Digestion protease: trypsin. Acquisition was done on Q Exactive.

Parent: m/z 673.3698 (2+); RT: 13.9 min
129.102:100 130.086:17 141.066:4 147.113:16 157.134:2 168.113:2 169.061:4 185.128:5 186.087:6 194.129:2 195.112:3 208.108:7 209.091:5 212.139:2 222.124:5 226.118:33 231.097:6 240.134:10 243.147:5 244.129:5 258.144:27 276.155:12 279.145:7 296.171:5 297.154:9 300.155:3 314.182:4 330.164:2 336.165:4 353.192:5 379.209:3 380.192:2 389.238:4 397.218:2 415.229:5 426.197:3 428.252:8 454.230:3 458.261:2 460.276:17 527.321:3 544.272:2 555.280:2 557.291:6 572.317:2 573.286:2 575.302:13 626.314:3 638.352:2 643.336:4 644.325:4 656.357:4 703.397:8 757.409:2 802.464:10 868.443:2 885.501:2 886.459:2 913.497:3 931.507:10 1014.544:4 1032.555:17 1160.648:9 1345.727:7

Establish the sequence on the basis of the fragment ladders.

The uncharged mass of the precursor at m/z 673.3698 (2+) is 1344.725 Da.

The y series is read from the C-terminus and starts from water plus a proton (19.018):
y1 147.113: +128.095 = K
y2 276.155: +129.042 = E
y3 389.238: +113.083 = L/I
y4 460.276: +71.038 = A
y5 575.302: +115.026 = D
y6 703.397: +128.095 = K
y7 802.464: +99.067 = V
y8 931.507: +129.043 = E
y9 1032.555: +101.048 = T
y10 1160.648: +128.093 = K
MH+ - last y ion: 185.08 = a gap (could be A + N, or G + Q, in either order)

b fragments, read from the N-terminus, starting with one proton (1.007):
b2 186.087: +185.080 = a gap (could be A + N, or G + Q, in either order)
b3 314.182: +128.095 = K
b4 415.229: +101.047 = T
b5 544.272: +129.043 = E
b6 643.336: +99.064 = V
b8 886.459: +243.123 = a gap (could be D + K, or R + S, in either order)

Sequence with mass gaps: <185.080>KTEVKDALEK. L = Leu or Ile.

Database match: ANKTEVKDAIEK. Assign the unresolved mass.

Gap 185.080 -> AN (185.080)
Whole peptide: calculated 1344.725 Da, measured 1344.725.

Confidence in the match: 99%
Fragment assignments: 147.113 y1, 276.155 y2, 389.238 y3, 460.276 y4, 575.302 y5, 703.397 y6, 802.464 y7, 931.507 y8, 1032.555 y9, 1160.648 y10, 186.087 b2, 314.182 b3, 415.229 b4, 544.272 b5, 643.336 b6, 886.459 b8, 129.102 y1-H2O, 130.086 y1-NH3, 258.144 y2-H2O, 557.291 y5-H2O, 913.497 y8-H2O, 1014.544 y9-H2O, 572.317 y10-NH3 2+, 169.061 b2-NH3, 296.171 b3-H2O, 297.154 b3-NH3, 397.218 b4-H2O, 626.314 b6-NH3, 868.443 b8-H2O, 1345.727 precursor, 157.134 int(AI-CO), 185.128 int(AI), 231.097 int(TE), 243.147 int(NK), 244.129 int(KD), 300.155 int(DAI), 330.164 int(TEV), 428.252 int(KDAI), 458.261 int(KTEV)